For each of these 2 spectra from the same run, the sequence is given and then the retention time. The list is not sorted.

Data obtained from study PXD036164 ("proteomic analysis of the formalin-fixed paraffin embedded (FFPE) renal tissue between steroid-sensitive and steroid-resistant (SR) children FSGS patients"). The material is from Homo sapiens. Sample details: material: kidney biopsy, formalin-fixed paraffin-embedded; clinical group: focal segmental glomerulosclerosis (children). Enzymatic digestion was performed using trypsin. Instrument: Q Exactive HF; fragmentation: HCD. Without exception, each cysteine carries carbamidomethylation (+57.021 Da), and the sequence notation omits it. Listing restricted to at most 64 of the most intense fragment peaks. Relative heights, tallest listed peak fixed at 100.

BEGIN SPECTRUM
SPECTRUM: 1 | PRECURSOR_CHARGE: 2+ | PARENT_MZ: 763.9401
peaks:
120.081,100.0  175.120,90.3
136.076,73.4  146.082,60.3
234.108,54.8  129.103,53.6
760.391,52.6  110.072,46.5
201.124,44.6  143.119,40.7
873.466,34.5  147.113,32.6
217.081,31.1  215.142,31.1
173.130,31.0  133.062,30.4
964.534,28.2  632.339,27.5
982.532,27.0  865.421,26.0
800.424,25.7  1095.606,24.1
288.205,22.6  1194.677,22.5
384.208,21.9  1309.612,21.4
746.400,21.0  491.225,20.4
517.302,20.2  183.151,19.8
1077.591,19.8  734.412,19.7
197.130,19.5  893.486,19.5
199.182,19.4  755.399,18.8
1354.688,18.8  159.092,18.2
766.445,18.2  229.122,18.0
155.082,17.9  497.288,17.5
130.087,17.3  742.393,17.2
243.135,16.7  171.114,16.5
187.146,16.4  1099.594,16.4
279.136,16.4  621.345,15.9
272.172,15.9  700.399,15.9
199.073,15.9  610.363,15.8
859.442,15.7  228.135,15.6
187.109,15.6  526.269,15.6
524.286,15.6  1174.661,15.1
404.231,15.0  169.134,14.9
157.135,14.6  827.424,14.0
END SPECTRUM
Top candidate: VFHLLGVDTLVVTN - 0.99
Fragment matches: 110.072 = imm. H | 120.081 = imm. F | 133.062 = y1 | 217.081 = y2-NH3 | 234.108 = y2 | 384.208 = b3 | 497.288 = b4 | 610.363 = b5 | 632.339 = y12-NH3++ | 964.534 = b9-H2O | 982.532 = b9 | 1077.591 = b10-H2O | 1095.606 = b10 | 1194.677 = b11
Retention time: 60.9 min

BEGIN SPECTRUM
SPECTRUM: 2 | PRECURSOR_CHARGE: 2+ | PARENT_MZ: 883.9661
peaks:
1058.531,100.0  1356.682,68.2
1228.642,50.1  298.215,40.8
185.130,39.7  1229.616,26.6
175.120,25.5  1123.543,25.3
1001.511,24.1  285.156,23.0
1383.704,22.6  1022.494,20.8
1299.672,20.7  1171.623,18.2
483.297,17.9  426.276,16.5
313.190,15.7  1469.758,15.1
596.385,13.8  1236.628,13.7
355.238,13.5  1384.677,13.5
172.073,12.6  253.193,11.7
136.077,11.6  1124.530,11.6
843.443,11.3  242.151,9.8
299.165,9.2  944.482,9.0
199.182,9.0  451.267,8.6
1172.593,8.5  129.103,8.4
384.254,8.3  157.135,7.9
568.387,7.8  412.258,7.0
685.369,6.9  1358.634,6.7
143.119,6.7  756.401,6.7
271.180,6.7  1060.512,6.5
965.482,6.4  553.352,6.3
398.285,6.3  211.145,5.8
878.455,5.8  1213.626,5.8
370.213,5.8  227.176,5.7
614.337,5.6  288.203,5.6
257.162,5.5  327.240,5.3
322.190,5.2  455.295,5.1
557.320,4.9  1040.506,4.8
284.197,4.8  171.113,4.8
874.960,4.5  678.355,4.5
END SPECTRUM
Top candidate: GNLVFLTGSAQ[Deamidated]NIEFR - 0.90; or GNLVFLTGSAQN[Deamidated]IEFR - 0.05
Fragment matches (top candidate): 172.073 = b2 | 175.120 = y1 | 257.162 = a3 | 285.156 = b3 | 322.190 = y2 | 678.355 = y5 | 874.960 = precursor-H2O++ | 965.482 = y8 | 1022.494 = y9 | 1123.543 = y10 | 1236.628 = y11 | 1299.672 = b13-NH3 | 1383.704 = y12
Retention time: 52.4 min